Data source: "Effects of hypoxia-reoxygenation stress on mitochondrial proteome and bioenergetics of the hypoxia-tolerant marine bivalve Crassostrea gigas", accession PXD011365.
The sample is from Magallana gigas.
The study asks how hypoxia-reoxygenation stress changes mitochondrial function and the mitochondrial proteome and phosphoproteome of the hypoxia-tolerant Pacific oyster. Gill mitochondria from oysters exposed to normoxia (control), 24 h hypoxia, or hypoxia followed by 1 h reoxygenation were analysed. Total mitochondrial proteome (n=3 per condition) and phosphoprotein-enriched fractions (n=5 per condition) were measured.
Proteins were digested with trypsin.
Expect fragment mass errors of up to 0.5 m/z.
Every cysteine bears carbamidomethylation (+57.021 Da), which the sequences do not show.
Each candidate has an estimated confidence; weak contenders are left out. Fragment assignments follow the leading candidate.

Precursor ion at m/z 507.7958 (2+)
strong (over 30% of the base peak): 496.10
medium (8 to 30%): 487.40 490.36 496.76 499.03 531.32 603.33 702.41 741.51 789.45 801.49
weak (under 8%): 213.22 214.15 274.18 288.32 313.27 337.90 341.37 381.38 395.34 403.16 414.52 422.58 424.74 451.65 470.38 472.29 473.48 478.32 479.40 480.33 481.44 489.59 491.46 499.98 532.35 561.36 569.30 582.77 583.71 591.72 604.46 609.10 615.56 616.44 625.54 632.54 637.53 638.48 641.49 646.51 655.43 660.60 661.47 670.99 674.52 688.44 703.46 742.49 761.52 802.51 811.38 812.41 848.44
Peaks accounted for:
mz,ion
214.15,b2
313.27,b3
470.38,y4-H2O
499.03,precursor-H2O(2+)
603.33,y5
604.46,y5+i
702.41,y6
703.46,y6+i
801.49,y7
802.51,y7+i
Best candidate: VNVVDVIEK (0.90)
PTMs: none
Elemental formula: C45H79N11O15
Theoretical neutral mass: 1013.5757 Da
Error: +1.3 ppm
Intensity explained: 20%
Cleavages seen: 3 of 8
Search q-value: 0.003
Stretches of unproven order: V1-N2, D5-K9